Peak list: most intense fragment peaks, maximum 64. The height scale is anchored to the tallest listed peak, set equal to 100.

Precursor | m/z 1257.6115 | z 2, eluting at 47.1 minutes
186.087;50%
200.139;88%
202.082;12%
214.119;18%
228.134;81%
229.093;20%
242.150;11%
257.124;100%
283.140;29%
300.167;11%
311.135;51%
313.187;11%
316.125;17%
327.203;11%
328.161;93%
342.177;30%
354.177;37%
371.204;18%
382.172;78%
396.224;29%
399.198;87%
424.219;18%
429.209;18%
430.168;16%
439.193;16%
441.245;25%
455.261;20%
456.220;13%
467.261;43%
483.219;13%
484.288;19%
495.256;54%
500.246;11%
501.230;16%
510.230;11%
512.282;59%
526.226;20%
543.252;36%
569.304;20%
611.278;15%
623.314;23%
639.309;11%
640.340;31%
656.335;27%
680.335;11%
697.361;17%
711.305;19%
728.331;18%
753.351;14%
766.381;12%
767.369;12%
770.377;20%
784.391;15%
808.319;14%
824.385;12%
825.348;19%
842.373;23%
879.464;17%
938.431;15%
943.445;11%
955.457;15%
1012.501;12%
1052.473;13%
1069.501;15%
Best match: ANAAALQGSLDQSLNNANSNNINIS
ID confidence: high
Runners-up: NAAAALQGSLDQSLNNANSNNINIS (very low)
The peaks leave doubt about the order of one residue pair.
Explained intensity: 68%; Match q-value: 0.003; Cleavage: one end was not made by the enzyme
Marked peaks, taking the likeliest candidate:
m/z 186.087: b2+
m/z 200.139: internal-LN-CO
m/z 202.082: internal-NS
m/z 214.119: internal-AAA
m/z 228.134: internal-LN
m/z 229.093: internal-NN
m/z 242.150: internal-LQ
m/z 257.124: b3+
m/z 300.167: a4+
m/z 311.135: b4-NH3+
m/z 313.187: internal-ALQ
m/z 316.125: internal-NSN
m/z 327.203: internal-AAAL
m/z 328.161: b4+
m/z 342.177: internal-LNN
m/z 371.204: a5+
m/z 382.172: b5-NH3+
m/z 399.198: b5+
m/z 429.209: internal-SLNN
m/z 430.168: internal-NSNN
m/z 455.261: internal-NINI
m/z 456.220: internal-NNIN
m/z 484.288: a6+
m/z 495.256: b6-NH3+
m/z 512.282: b6+
m/z 623.314: b7-NH3+
m/z 640.340: b7+
m/z 656.335: y6-H2O+
m/z 680.335: b8-NH3+
m/z 697.361: b8+
m/z 766.381: b9-H2O+
m/z 767.369: b9-NH3+
m/z 784.391: b9+
m/z 879.464: b10-H2O+
m/z 1012.501: b11+

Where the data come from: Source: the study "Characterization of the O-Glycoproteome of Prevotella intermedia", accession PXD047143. Sample from Prevotella intermedia ATCC 25611 = DSM 20706. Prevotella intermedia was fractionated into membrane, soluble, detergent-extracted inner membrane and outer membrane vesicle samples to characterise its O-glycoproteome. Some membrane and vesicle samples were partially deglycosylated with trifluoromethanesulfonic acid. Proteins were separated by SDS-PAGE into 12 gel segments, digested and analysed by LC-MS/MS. Digested with trypsin. Instrument: Orbitrap Fusion Lumos.